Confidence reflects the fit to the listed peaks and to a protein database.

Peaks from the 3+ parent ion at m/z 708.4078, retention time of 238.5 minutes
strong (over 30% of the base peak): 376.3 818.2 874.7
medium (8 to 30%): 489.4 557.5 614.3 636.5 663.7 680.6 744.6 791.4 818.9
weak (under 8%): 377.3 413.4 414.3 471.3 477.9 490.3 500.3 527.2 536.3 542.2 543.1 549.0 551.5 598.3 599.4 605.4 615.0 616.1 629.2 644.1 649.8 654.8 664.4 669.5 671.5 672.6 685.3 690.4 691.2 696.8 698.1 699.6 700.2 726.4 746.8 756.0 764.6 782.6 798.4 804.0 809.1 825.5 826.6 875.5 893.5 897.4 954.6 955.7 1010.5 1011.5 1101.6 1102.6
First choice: (+229.16)-LLAAAGVEFEEQFLK(+229.16) [99%]
PTMs: a TMT 6/10/11-plex tag on the N-terminus and a TMT 6/10/11-plex tag on K15
Chemical formula: C94[13C]8H161N19[15N]2O27
Monoisotopic mass: 2122.2080 Da
Error: -3.0 ppm
Matched intensity: 59%
Bond coverage: 9 of 14
Source protein: Glutathione S-transferase alpha-3 (Gsta3, P04904)
Protein's organism: Rattus norvegicus
Peptide ends: one end was not made by the enzyme
Labelled peaks: y1 (376.3); y1 13C (377.3); y2 (489.4); y2 13C (490.3); y3 (636.5); b5 (669.5); b11^2+ (680.6); y9^2+ (699.6); b12^2+ (744.6); y4 (764.6); b13^2+ (818.2); b14^2+ (874.7); y5 (893.5); b8 (954.6); b8 13C (955.7); b9 (1101.6); b9 13C (1102.6)

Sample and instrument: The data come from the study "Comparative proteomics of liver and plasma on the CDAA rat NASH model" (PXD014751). The sample originates from Rattus norvegicus. Sample details: strain: Han Wistar (RjHan:WI); time: 12 weeks on diet; diet: CDAA and CSAA animals mixed in one TMT plex. Peptides were generated by digestion with trypsin. The spectra come from Orbitrap Fusion Lumos, and fragmentation was by CID. Fragment masses are of low resolution, good to about 0.5 m/z.